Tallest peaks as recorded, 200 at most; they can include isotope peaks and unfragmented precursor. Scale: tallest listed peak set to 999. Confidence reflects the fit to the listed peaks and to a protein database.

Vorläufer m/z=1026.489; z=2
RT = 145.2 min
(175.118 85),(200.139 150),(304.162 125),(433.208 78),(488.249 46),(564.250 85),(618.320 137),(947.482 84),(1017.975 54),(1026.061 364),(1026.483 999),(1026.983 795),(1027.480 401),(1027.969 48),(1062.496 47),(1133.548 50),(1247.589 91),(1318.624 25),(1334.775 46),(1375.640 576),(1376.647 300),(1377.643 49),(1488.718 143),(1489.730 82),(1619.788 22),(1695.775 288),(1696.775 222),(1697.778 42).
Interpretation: FGVEMIGANADTIDKAEDR [0.99]
PTMs: none
Calculated mass: 2050.9630 Da
Bonds covered: 11 of 18
Protein match: Carbamoyl phosphate synthase large chain (carB, Q88DU6)
Peak identities: 175.12 y1; 200.14 internal KA; 304.16 b3; 433.21 b4; 564.25 b5; 618.32 y5; 947.48 y8; 1017.98 precursor-NH3 2+; 1026.48 precursor 2+; 1026.98 precursor 2+ iso1; 1027.48 precursor 2+ iso2; 1062.50 y9; 1133.55 y10; 1247.59 y11; 1318.62 y12; 1375.64 y13; 1376.65 y13 iso1; 1377.64 y13 iso2; 1488.72 y14; 1489.73 y14 iso1; 1619.79 y15

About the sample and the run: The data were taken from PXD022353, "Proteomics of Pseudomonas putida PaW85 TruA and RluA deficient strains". Sample source (organism): Pseudomonas putida KT2440. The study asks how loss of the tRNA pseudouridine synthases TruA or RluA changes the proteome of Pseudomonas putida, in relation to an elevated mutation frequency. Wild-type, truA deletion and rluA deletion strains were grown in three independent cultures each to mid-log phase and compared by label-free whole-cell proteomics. The proteins were cleaved with trypsin. Instrument = LTQ Orbitrap XL.